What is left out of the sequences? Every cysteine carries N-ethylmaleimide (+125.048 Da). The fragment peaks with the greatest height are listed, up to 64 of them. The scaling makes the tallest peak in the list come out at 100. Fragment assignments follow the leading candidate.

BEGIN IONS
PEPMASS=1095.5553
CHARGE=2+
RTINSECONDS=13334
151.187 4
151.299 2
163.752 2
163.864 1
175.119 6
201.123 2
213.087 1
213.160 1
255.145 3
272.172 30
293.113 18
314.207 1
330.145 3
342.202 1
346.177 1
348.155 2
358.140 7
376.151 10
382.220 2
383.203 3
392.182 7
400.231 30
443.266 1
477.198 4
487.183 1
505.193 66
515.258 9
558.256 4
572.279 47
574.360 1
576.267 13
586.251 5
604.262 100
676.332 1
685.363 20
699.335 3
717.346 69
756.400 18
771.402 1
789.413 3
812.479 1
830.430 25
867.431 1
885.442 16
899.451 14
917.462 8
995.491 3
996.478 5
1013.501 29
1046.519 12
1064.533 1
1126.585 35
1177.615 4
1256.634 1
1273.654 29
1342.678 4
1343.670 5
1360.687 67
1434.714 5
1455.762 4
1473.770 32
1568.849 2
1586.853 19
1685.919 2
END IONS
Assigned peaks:
| m/z | ion |
|---|---|
| 175.12 | y1 +R |
| 272.17 | y2 +P |
| 400.23 | y3 +Q |
| 515.26 | y4 +D |
| 572.28 | y5 +G |
| 685.36 | y6 +L |
| 756.40 | y7 +A |
| 885.44 | y8 +E |
| 1013.50 | y9 +Q |
| 1126.59 | y10 +I |
| 1273.65 | y11 +F |
| 1360.69 | y12 +S |
| 1473.77 | y13 +L |
| 1586.85 | y14 +L |
| 1685.92 | y15 +V |
| 213.09 | b2 +(-17.03)-QT |
| 376.15 | b3 +Y |
| 505.19 | b4 +E |
| 604.26 | b5 +V |
| 717.35 | b6 +L |
| 830.43 | b7 +L |
| 917.46 | b8 +S |
| 1064.53 | b9 +F |
| 1177.62 | b10 +I |
| 1434.71 | b12 +QE |
| 255.15 | y2-NH3 |
| 382.22 | y3-H2O |
| 383.20 | y3-NH3 |
| 867.43 | y8-H2O |
| 995.49 | y9-H2O |
| 996.48 | y9-NH3 |
| 1256.63 | y11-NH3 |
| 1342.68 | y12-H2O |
| 1343.67 | y12-NH3 |
| 1455.76 | y13-H2O |
| 1568.85 | y14-H2O |
| 358.14 | b3-H2O |
| 487.18 | b4-H2O |
| 586.25 | b5-H2O |
| 699.34 | b6-H2O |
| 899.45 | b8-H2O |
| 1046.52 | b9-H2O |
| 348.16 | a3 |
| 477.20 | a4 |
| 576.27 | a5 |
| 201.12 | internal LS |
| 213.16 | internal VL |
| 293.11 | internal YE |
| 314.21 | internal LLS |
| 342.20 | internal EVL |
| 392.18 | internal YEV |
ID: (-17.03)-QTYEVLLSFIQEALGDQPR
P(correct): 99%
Modified residues: cyclisation to pyroglutamate on the N-terminus
Elemental formula: C99H152N24O32
Calculated mass: 2189.1004 Da
Share of listed intensity explained: 97%
Bond coverage: 17 of 18
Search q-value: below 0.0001
Source protein: U5 small nuclear ribonucleoprotein 200 kDa helicase (Brr2, Q9VUV9)
Position in protein: 111-129
Taxon: Drosophila melanogaster
Observed mass: 2189.096 Da

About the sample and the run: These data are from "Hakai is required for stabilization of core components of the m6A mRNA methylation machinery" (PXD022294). The biological source of the sample is Drosophila melanogaster. Experimental condition: strain: S2R+; material: cells; genotype: control knockdown (lacZ dsRNA). The proteins had been digested by trypsin. Data were collected with HCD fragmentation on Q Exactive Plus.